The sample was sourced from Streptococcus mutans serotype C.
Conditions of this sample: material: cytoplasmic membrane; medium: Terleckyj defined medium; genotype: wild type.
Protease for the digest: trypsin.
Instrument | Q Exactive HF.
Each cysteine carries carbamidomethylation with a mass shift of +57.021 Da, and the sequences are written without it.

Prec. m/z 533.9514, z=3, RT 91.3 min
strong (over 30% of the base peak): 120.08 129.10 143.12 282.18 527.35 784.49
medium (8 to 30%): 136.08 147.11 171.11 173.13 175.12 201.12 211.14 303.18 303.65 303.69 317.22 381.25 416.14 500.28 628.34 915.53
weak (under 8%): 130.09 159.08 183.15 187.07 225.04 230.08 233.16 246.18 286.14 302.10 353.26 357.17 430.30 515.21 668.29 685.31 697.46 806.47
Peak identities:
* 129.10 = y1-H2O
* 130.09 = y1-NH3
* 143.12 = a2
* 147.11 = y1
* 159.08 = internal DA-CO
* 171.11 = b2
* 183.15 = internal IP-CO
* 187.07 = internal DA
* 211.14 = internal IP
* 230.08 = internal DN
* 246.18 = y2
* 282.18 = internal PLA
* 286.14 = b3
* 302.10 = internal DAD
* 317.22 = y3
* 357.17 = b4
* 381.25 = internal GIPL
* 416.14 = internal DADN
* 430.30 = y4
* 527.35 = y5
* 668.29 = b7-NH3
* 685.31 = b7
* 697.46 = y7
* 784.49 = y8
* 915.53 = y9
Call: GIDADNVMSGIPLAVK
Probability: 99%
Modifications: none
Formula: C69H118N18O23S
Mass error: -0.9 ppm
Cleavages seen: 11 of 15
Protein: Glutamyl-tRNA(Gln) amidotransferase subunit A (gatA, Q8DSG5)
Precursor neutral mass: 1598.832 Da
Order not fixed by the main ion series: G1-I2, D5-V7, G10-I11